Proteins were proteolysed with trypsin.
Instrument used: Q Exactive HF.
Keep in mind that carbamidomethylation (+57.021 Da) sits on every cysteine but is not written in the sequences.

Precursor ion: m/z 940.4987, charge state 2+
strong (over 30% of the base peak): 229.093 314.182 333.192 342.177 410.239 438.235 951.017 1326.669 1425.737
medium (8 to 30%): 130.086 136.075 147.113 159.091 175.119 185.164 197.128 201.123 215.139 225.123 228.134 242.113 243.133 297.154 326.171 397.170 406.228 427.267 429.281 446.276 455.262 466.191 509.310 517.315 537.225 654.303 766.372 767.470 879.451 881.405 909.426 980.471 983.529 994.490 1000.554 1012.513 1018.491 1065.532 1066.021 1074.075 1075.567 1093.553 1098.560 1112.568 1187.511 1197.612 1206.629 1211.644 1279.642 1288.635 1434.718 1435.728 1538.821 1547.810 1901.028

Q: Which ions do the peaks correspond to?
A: b4 at 342.18; b3 at 229.09; a4 at 314.18; y12 at 1425.74; y11 at 1326.67; b5-17 at 438.24; y2 at 333.19; y9 at 1098.56; b5 at 455.26; y13 at 1538.82; y10 at 1211.64; a5 at 427.27; y8 at 983.53; y4 at 517.32; immonium W at 159.09; y1 at 147.11; b15 at 1547.81; y1-17 at 130.09; b14 13C at 1435.73; b14 at 1434.72; y3 at 446.28; b9-18 at 879.45; int. NL at 228.13

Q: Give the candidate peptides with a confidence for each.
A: GGNLIVDLDTDHLAIWK, very strong, 99%

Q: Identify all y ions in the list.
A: y1, y2, y3, y4, y8, y9, y10, y11, y12 and y13.